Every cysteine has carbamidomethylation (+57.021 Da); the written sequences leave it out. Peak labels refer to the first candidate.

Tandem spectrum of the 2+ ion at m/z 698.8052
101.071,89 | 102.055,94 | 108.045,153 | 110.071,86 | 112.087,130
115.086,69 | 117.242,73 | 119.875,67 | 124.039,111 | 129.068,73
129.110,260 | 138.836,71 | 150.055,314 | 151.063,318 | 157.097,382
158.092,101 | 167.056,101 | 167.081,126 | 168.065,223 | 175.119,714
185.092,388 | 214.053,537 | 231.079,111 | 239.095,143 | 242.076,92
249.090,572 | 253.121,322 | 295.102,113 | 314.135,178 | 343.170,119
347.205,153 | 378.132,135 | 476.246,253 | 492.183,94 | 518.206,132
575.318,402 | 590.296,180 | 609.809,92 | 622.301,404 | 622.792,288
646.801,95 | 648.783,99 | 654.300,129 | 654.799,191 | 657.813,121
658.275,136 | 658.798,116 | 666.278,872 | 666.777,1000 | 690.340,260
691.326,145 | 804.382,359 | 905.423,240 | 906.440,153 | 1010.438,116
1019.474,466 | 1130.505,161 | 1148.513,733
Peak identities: 102.055 (immonium E), 112.087 (immonium R-NH3), 158.092 (y1-NH3), 175.119 (y1), 185.092 (b2-CH4SO), 231.079 (b2-H2O), 249.090 (b2), 314.135 (b3-CH4SO), 347.205 (y3), 378.132 (b3), 476.246 (y4), 575.318 (y5), 690.340 (y6), 804.382 (y7), 905.423 (y8), 1019.474 (y9), 1130.505 (y10-H2O), 1148.513 (y10)
Peptide call: TM[Oxidation]Q[Deamidated]NTNDVETAR
Chance of being right: 99%
Mods: oxidation on M2 and deamidation on Q3
Chemical formula: C53H89N17O25S
Calculated monoisotopic mass: 1395.5936 Da
Mass error: +1.6 ppm
Matched intensity: 40%
Protein match: Catenin beta-1 (CTNNB1, P35222)
Taxon: Homo sapiens

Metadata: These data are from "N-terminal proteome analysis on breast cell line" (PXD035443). Source species: Homo sapiens. Experimental condition: material: cells; extract: N-terminal peptide enrichment; fraction: high-pH reversed-phase fraction 04. Digested with trypsin. Instrument: Q Exactive (fragmentation by HCD).